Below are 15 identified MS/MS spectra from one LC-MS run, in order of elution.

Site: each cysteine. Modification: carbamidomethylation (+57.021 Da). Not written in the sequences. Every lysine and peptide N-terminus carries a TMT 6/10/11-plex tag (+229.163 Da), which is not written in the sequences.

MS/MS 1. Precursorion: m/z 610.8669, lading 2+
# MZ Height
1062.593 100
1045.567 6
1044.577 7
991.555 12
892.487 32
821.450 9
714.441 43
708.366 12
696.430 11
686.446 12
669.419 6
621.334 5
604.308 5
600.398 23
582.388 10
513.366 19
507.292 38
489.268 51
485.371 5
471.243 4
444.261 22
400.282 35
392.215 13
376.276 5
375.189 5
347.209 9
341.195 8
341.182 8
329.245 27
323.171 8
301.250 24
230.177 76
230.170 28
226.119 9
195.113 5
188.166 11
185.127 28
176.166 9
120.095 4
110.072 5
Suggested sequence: VAITM[Oxidation]LTAR 95%
Elemental formula: C50[13C]4H98N13[15N]O15S | Intensity explained: 23% | Bond coverage: 4 of 8 | Protein match: N-formyl peptide receptor 2 (FPR2, P25090)
Peak assignments:
347.209  y3
708.366  y6
821.450  y7
892.487  y8
329.245  b1
400.282  b2
513.366  b3
301.250  a1
485.371  a3

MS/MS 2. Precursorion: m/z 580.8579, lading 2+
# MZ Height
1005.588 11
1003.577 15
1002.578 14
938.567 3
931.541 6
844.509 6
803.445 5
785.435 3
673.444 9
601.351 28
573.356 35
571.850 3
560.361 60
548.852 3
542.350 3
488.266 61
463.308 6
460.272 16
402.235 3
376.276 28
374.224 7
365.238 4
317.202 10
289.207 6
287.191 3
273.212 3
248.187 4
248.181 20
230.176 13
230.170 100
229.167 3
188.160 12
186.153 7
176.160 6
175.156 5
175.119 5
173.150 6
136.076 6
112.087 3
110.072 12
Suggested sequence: SGNLPSK 99%
Elemental formula: C45[13C]8H91N11[15N]2O15 | Intensity explained: 69% | Bond coverage: 6 of 6 | Protein match: Proliferation marker protein Ki-67 (MKI67, P46013)
Peak assignments:
376.276  y1
463.308  y2
560.361  y3
673.444  y4
844.509  y6
317.202  b1
374.224  b2
488.266  b3
601.351  b4
785.435  b6
542.350  y3-H2O
289.207  a1
460.272  a3
573.356  a4
571.850  p-H2O^2
230.170  whole tag

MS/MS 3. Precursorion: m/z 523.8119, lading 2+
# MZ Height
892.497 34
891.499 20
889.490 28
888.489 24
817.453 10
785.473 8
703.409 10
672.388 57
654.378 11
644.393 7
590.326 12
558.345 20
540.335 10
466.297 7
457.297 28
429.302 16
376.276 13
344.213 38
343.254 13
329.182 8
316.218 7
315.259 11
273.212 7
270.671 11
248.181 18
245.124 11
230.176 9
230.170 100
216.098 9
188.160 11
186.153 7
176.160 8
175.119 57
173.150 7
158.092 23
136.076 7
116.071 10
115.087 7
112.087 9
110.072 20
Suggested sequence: NITNLSR 99%
Elemental formula: C41[13C]4H80N13[15N]O14 | Intensity explained: 61% | Bond coverage: 6 of 6 | Protein match: Apoptotic protease-activating factor 1 (APAF1, O14727)
Peak assignments:
175.119  y1
590.326  y5
703.409  y6
344.213  b1
457.297  b2
558.345  b3
672.388  b4
785.473  b5
158.092  y1-NH3
245.124  y2-NH3
540.335  b3-H2O
654.378  b4-H2O
316.218  a1
429.302  a2
644.393  a4
216.098  int TN
329.182  int ITN
112.087  Imm-R-NH3
230.170  whole tag

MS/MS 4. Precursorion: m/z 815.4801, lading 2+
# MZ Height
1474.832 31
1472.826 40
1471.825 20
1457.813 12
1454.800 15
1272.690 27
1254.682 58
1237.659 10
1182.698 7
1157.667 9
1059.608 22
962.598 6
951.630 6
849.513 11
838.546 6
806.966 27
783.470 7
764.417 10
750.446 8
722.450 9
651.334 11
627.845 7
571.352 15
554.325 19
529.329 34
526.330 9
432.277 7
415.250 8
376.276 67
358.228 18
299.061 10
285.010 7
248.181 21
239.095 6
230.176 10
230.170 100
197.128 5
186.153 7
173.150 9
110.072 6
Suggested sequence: QGRPVVICDK 99%
Elemental formula: C65[13C]8H126N18[15N]2O19S | Intensity explained: 56% | Bond coverage: 6 of 9 | Protein match: Glutamine--fructose-6-phosphate aminotransferase [isomerizing] 1 (GFPT1, Q06210)
Peak assignments:
376.276  y1
651.334  y3
764.417  y4
1059.608  y7
358.228  b1
415.250  b2
571.352  b3
1254.682  b9
627.845  b9^2
554.325  b3-NH3
750.446  b5-NH3
849.513  b6-NH3
962.598  b7-NH3
1237.659  b9-NH3
806.966  p-NH3^2
197.128  int PV
230.170  whole tag

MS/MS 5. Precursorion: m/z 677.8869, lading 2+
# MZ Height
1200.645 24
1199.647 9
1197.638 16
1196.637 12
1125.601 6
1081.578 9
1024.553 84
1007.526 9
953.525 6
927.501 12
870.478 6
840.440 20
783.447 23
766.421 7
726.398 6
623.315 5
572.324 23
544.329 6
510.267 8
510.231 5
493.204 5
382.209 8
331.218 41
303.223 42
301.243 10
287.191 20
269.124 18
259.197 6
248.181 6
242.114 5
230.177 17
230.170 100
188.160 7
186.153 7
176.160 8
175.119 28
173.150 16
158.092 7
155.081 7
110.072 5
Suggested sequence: TPGSPGNLQVR 99%
Elemental formula: C55[13C]4H100N17[15N]O18 | Intensity explained: 73% | Bond coverage: 9 of 10 | Protein match: Glutaminyl-peptide cyclotransferase-like protein (QPCTL, Q9NXS2)
Peak assignments:
175.119  y1
783.447  y7
870.478  y8
927.501  y9
1024.553  y10
331.218  b1
572.324  b4
726.398  b6
840.440  b7
953.525  b8
1081.578  b9
158.092  y1-NH3
766.421  y7-NH3
1007.526  y10-NH3
303.223  a1
544.329  a4
155.081  int PG
242.114  int PGS
269.124  int PGN
382.209  int PGNL
510.231  int PGSPGN
510.267  int PGNLQ
230.170  whole tag

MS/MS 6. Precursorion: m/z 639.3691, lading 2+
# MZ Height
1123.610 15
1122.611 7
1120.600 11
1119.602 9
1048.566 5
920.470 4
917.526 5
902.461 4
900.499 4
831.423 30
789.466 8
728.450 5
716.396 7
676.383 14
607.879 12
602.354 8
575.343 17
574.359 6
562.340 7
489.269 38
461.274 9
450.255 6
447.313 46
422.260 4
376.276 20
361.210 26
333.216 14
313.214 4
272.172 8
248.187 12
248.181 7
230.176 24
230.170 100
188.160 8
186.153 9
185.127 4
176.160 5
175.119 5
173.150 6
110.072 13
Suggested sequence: MQINDAK 99%
Elemental formula: C49[13C]8H98N12[15N]2O16S | Intensity explained: 64% | Bond coverage: 6 of 6 | Protein match: U3 small nucleolar ribonucleoprotein protein MPP10 (MPHOSPH10, O00566)
Peak assignments:
376.276  y1
447.313  y2
562.340  y3
676.383  y4
789.466  y5
917.526  y6
361.210  b1
489.269  b2
602.354  b3
716.396  b4
831.423  b5
902.461  b6
900.499  y6-NH3
333.216  a1
461.274  a2
574.359  a3
230.170  whole tag

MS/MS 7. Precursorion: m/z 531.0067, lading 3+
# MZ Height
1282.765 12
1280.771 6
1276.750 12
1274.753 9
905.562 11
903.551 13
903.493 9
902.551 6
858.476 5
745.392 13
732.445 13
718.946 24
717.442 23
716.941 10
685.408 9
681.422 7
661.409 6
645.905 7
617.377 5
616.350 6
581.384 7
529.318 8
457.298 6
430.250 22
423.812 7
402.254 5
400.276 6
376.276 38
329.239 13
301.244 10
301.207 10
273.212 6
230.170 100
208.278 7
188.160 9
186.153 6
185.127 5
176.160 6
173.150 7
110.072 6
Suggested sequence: VTDAEIKK 98%
Elemental formula: C63[13C]12H130N13[15N]3O20 | Intensity explained: 39% | Bond coverage: 5 of 7 | Protein match: KAT8 regulatory NSL complex subunit 1-like protein (KANSL1L, A0AUZ9)
Peak assignments:
376.276  y1
423.812  y3^2
329.239  b1
616.350  b4
745.392  b5
858.476  b6
301.244  a1
230.170  whole tag

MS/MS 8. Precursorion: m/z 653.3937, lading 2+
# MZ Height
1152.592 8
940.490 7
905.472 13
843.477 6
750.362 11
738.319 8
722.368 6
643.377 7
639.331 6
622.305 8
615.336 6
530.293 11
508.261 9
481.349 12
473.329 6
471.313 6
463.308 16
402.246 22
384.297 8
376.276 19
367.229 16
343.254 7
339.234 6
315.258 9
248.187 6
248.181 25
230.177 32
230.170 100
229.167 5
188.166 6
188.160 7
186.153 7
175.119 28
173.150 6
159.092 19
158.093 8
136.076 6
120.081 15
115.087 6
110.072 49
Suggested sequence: IQSLGDSK 90%
Elemental formula: C51[13C]8H102N12[15N]2O18 | Intensity explained: 29% | Bond coverage: 4 of 7 | Protein match: Alanine--tRNA ligase, cytoplasmic (AARS1, P49588)
Peak assignments:
376.276  y1
463.308  y2
343.254  b1
471.313  b2
843.477  b6
315.258  a1
230.170  whole tag
Probably co-isolated: HYLFDVQR (2+), giving y1 175.119, y3 402.246, b2 530.293, b3 643.377, b5 905.472, y7 940.490

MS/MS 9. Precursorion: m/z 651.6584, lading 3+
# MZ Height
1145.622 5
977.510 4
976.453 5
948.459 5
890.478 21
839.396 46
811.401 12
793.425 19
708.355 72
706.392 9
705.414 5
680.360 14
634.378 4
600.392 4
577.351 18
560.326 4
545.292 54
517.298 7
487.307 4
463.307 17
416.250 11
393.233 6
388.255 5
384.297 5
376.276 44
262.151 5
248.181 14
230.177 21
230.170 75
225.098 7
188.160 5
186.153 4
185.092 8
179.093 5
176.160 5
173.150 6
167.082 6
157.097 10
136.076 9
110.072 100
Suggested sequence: WEYMHSPSENSK 99%
Elemental formula: C81[13C]8H131N19[15N]2O26S | Intensity explained: 86% | Bond coverage: 11 of 11 | Protein match: Oxygen-dependent coproporphyrinogen-III oxidase, mitochondrial (CPOX, P36551)
Peak assignments:
376.276  y1
463.307  y2
577.351  y3
706.392  y4
793.425  y5
890.478  y6
977.510  y7
416.250  b1
545.292  b2
708.355  b3
839.396  b4
976.453  b5
560.326  y3-NH3
388.255  a1
517.298  a2
680.360  a3
811.401  a4
948.459  a5
157.097  int SP-CO
167.082  int SP-H2O
185.092  int SP
225.098  int HS
110.072  Imm-H
136.076  Imm-Y
230.170  whole tag

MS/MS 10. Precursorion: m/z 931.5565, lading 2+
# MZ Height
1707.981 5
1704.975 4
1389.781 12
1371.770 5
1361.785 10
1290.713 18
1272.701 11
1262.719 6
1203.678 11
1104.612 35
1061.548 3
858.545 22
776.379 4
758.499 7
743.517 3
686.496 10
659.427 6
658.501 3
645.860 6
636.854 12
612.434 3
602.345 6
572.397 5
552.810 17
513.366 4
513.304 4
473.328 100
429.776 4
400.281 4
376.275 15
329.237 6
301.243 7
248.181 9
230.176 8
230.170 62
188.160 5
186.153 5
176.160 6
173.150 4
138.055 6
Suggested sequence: VKGDMDVSVPK 99%
Elemental formula: C74[13C]12H147N16[15N]3O23S | Intensity explained: 84% | Bond coverage: 9 of 10 | Protein match: Neuroblast differentiation-associated protein AHNAK (AHNAK, Q09666)
Peak assignments:
376.275  y1
473.328  y2
572.397  y3
659.427  y4
758.499  y5
329.237  b1
686.496  b2
743.517  b3
858.545  b4
1104.612  b6
552.810  b6^2
1203.678  b7
602.345  b7^2
1290.713  b8
645.860  b8^2
1389.781  b9
1272.701  b8-H2O
636.854  b8-H2O^2
1371.770  b9-H2O
301.243  a1
658.501  a2
1262.719  a8
1361.785  a9
230.170  whole tag

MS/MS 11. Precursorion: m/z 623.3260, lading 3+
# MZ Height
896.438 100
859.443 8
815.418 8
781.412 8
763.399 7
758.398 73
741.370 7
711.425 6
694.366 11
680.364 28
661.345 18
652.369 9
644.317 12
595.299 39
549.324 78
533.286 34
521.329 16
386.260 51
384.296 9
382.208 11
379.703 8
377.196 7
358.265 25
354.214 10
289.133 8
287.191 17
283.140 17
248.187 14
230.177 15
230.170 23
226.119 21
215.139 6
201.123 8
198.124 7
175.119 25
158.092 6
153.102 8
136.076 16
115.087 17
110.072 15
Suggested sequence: GVYMTDITPQGVAMR 99%
Elemental formula: C78[13C]4H135N20[15N]O24S2 | Intensity explained: 80% | Bond coverage: 12 of 14
Peak assignments:
175.119  y1
377.196  y3
533.286  y5
661.345  y6
758.398  y7
379.703  y7^2
859.443  y8
287.191  b1
386.260  b2
549.324  b3
680.364  b4
781.412  b5
896.438  b6
158.092  y1-NH3
289.133  y2-NH3
644.317  y6-NH3
741.370  y7-NH3
763.399  b5-H2O
358.265  a2
521.329  a3
652.369  a4
198.124  int PQ-CO
215.139  int IT
226.119  int PQ
283.140  int PQG
382.208  int PQGV
136.076  Imm-Y
230.170  whole tag

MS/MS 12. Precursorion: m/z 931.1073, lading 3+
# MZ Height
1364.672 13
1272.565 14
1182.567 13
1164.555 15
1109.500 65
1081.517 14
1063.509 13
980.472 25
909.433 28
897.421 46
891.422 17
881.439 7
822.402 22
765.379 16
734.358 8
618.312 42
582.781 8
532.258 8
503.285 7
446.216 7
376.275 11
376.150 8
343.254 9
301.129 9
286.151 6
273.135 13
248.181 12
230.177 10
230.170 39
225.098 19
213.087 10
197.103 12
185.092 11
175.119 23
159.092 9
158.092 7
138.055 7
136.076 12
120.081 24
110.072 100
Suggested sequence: LCDFGSATTISHYPDYSWSAQR 99%
Elemental formula: C121[13C]4H180N31[15N]O39S | Intensity explained: 91% | Bond coverage: 14 of 21 | Protein match: Cyclin-G-associated kinase (GAK, O14976)
Peak assignments:
175.119  y1
734.358  y6
897.421  y7
1109.500  y9
1272.565  y10
343.254  b1
503.285  b2
618.312  b3
765.379  b4
822.402  b5
909.433  b6
980.472  b7
1081.517  b8
1182.567  b9
158.092  y1-NH3
286.151  y2-NH3
891.422  b6-H2O
1063.509  b8-H2O
1164.555  b9-H2O
1364.672  b11-H2O
881.439  a6
185.092  int PD-CO
197.103  int SH-CO
213.087  int PD
225.098  int SH
273.135  int HY-CO
301.129  int HY
376.150  int YPD
110.072  Imm-H
120.081  Imm-F
136.076  Imm-Y
159.092  Imm-W
230.170  whole tag

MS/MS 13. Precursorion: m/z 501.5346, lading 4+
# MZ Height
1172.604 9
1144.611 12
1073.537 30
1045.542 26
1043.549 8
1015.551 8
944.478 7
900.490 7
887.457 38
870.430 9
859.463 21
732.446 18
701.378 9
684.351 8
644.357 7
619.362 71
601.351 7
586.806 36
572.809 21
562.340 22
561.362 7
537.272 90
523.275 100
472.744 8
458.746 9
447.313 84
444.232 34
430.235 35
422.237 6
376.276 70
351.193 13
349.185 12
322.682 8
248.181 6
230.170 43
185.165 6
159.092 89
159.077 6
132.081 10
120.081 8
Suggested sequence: REEGWWVVIGDAK 99%
Elemental formula: C87[13C]8H145N21[15N]2O24 | Intensity explained: 74% | Bond coverage: 10 of 12 | Protein match: U5 small nuclear ribonucleoprotein 200 kDa helicase (SNRNP200, O75643)
Peak assignments:
376.276  y1
447.313  y2
562.340  y3
619.362  y4
732.446  y5
644.357  b3
322.682  b3^2
701.378  b4
351.193  b4^2
887.457  b5
444.232  b5^2
1073.537  b6
537.272  b6^2
1172.604  b7
586.806  b7^2
601.351  y4-H2O
684.351  b4-NH3
870.430  b5-NH3
859.463  a5
1045.542  a6
1144.611  a7
159.092  Imm-W
230.170  whole tag

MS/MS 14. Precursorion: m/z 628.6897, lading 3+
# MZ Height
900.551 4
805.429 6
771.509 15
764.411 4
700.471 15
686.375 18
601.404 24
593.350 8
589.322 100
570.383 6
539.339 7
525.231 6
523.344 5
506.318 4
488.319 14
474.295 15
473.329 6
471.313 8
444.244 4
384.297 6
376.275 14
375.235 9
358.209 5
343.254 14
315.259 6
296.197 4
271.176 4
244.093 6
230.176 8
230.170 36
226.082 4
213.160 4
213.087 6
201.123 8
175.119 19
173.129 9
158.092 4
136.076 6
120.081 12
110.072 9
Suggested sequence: LMDPPSNEAVLLSIR 99%
Elemental formula: C80[13C]4H143N20[15N]O25S | Intensity explained: 75% | Bond coverage: 11 of 14 | Protein match: ATP-dependent DNA/RNA helicase DHX36 (DHX36, Q9H2U1)
Peak assignments:
175.119  y1
375.235  y3
488.319  y4
601.404  y5
700.471  y6
771.509  y7
900.551  y8
343.254  b1
474.295  b2
589.322  b3
686.375  b4
158.092  y1-NH3
271.176  y2-NH3
358.209  y3-NH3
315.259  a1
173.129  int LS-CO
201.123  int LS
213.087  int DP
213.160  int VL
226.082  int NE-H2O
244.093  int NE
525.231  int PPSNE
230.170  whole tag

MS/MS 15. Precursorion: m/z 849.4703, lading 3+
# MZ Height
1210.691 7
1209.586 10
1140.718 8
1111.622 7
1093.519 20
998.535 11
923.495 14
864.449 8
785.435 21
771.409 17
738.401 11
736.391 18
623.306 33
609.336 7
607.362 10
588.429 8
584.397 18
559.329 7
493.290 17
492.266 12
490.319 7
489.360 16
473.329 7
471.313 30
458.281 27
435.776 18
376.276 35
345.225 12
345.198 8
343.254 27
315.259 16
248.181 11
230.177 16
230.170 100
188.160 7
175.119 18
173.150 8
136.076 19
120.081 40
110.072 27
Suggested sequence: LQIPEEEREAVATIMSGSK 90%
Elemental formula: C104[13C]8H190N26[15N]2O36S | Intensity explained: 35% | Bond coverage: 6 of 18 | Protein match: Protein regulator of cytokinesis 1 (PRC1, O43663)
Peak assignments:
376.276  y1
607.362  y4
738.401  y5
343.254  b1
471.313  b2
584.397  b3
315.259  a1
230.170  whole tag

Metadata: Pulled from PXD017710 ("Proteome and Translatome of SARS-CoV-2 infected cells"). Sample origin: Homo sapiens. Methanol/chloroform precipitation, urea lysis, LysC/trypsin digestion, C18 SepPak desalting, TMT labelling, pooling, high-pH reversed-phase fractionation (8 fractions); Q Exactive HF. Sample details: run type: fraction series; material: cells; fraction: 5. For digestion, trypsin was used. Acquisition: HCD on Q Exactive HF.